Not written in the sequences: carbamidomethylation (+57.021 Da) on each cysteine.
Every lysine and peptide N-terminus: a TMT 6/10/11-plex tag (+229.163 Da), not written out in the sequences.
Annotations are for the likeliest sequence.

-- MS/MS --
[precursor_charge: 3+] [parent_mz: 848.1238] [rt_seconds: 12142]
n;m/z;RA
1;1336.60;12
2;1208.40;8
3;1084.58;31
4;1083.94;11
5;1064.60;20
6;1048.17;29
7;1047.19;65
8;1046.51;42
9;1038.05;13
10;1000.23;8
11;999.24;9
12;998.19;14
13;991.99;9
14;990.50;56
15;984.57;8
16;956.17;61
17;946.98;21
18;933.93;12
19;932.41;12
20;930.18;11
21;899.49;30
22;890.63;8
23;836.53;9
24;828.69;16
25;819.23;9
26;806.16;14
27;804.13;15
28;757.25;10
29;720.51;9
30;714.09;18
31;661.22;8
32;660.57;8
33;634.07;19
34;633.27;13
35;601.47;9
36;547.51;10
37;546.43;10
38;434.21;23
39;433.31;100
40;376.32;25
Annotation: 376.32 = y(1) +K | 433.31 = y(2) +G | 546.43 = y(3) +L | 633.27 = y(4) +S | 932.41 = y(7) +GEL | 661.22 = y(10)^2+ +LQF | 1064.60 = b(7) | 806.16 = b(12)^2+ | 757.25 = b(12)-H3PO4^2+ | 1046.51 = b(17)-H2O^2+ or b(7)-H2O | 1083.94 = b(18)^2+ or y(18)-H2O^2+ | 434.21 = y(2) M+1
Best match: QLS(+79.97)PESLGTLQFGELSLGK (confidence 60%); alternatively QLSPESLGT(+79.97)LQFGELSLGK (confidence 25%); alternatively QLSPES(+79.97)LGTLQFGELSLGK (confidence 5%)
Observed mass: 2541.350 Da

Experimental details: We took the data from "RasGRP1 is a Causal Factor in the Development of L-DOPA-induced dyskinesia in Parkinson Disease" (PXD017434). The biological source of the sample is Mus musculus. The sample: material: striatum; treatment: L-DOPA; extract: phosphopeptide enrichment (Fe-NTA). Enzyme used for proteolysis: trypsin. Fragmentation: CID; instrument: Orbitrap Fusion. The fragment scans are low resolution (about ±0.5 m/z).